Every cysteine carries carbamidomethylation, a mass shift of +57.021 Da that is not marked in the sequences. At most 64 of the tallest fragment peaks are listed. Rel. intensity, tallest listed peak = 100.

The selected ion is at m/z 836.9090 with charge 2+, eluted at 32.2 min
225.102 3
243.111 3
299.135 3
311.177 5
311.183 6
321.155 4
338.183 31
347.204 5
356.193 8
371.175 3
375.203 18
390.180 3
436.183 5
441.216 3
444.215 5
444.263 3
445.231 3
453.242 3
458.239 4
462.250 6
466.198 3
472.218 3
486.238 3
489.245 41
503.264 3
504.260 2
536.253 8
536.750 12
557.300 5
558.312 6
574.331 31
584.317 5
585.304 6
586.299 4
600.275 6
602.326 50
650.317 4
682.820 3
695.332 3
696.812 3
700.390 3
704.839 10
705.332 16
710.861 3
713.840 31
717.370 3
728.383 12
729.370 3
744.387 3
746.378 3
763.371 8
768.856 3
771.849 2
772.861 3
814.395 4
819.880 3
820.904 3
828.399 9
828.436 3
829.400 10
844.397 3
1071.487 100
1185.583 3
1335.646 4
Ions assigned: {"338.183": "y(2)", "600.275": "y(4)", "728.383": "y(5)", "1071.487": "y(8)", "536.253": "y(8)^2+", "713.840": "y(11)^2+", "763.371": "y(12)^2+", "375.203": "b(3)", "489.245": "b(4)", "602.326": "b(5)", "1335.646": "b(11)", "321.155": "y(2)-NH3", "436.183": "y(3)-NH3", "704.839": "y(11)-H2O^2+", "705.332": "y(11)-NH3^2+", "472.218": "b(4)-NH3", "584.317": "b(5)-H2O", "585.304": "b(5)-NH3", "347.204": "a(3)", "574.331": "a(5)", "828.399": "parent-NH3^2+", "356.193": "int(QNI)", "453.242": "int(QNIP)"}
Peptide call: FVQNIPMDKFDYR
Confidence: high
Calculated monoisotopic mass: 1671.8079 Da; Error: -2.7 ppm; Backbone bonds with an ion: 8 of 12; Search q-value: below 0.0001; Precursor neutral mass: 1671.803 Da

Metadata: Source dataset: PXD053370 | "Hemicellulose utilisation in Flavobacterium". Sample origin: Flavobacterium sp. F52. The sample: material: whole cells; medium: minimal A medium with glucose. The digest was prepared with trypsin. Mass spectrometer used: Orbitrap Fusion.